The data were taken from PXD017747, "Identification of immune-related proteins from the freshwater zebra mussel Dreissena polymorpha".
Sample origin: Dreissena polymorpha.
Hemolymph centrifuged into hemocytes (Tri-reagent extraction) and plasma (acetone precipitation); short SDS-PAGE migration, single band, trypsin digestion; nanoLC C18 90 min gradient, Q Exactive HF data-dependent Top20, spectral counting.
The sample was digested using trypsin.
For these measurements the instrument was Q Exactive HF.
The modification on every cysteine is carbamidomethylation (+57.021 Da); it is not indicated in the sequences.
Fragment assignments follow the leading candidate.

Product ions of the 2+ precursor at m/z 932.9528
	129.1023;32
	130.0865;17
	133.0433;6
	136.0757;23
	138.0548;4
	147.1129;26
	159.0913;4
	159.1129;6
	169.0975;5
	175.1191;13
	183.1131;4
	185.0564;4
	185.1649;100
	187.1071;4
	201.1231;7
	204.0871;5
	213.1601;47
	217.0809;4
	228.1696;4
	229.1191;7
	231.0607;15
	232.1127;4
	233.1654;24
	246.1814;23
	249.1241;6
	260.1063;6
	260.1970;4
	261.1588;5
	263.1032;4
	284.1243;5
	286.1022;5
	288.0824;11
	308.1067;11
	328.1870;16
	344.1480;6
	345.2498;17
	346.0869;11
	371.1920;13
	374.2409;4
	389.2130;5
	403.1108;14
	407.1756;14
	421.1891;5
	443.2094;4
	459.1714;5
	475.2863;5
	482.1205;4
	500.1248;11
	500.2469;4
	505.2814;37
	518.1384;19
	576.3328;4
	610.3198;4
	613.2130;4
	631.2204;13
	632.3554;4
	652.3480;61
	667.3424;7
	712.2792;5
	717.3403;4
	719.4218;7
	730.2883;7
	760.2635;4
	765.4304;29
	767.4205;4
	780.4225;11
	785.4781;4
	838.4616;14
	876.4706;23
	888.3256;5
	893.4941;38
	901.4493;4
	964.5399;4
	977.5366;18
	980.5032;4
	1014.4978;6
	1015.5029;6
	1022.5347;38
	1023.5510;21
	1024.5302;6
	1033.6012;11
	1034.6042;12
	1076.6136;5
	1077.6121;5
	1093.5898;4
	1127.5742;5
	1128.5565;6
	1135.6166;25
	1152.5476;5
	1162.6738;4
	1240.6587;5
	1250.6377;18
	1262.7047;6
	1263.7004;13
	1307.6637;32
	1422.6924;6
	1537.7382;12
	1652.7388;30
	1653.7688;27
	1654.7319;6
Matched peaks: 185.16 (a2), 652.35 (y5), 213.16 (b2), 893.49 (y7), 1022.53 (y8), 505.28 (y4), 1307.66 (y11), 129.10 (y1-H2O), 1652.74 (y14), 765.43 (y6), 147.11 (y1), 1135.62 (y9), 233.17 (internal-IF-CO), 876.47 (y7-NH3), 246.18 (y2), 1250.64 (y10), 345.25 (y3), 130.09 (y1-NH3), 328.19 (b3), 231.06 (internal-DD), 403.11 (internal-DDDG), 407.18 (internal-FCV), 371.19 (internal-LEQ), 288.08 (internal-DDG), 346.09 (internal-DDD), 308.11 (internal-FC), 229.12 (internal-LD), 730.29 (b7), 201.12 (internal-LD-CO), 133.04 (C(cam) immonium), 1422.69 (y12), 260.11 (internal-CV), 344.15 (internal-LDD), 261.16 (internal-IF), 459.17 (internal-LDDD), 421.19 (internal-IFC), 712.28 (b7-H2O), 232.11 (internal-CV-CO), 228.17 (y2-H2O), 443.21 (b4)
Likeliest peptide: VLDDDGDLEQIFCVVK [99%]
Chemical formula: C81H129N19O29S
Monoisotopic mass: 1863.8924 Da
Explained intensity: 65%
Neutral mass: 1863.891 Da
Residues the ladder does not order: V1-L2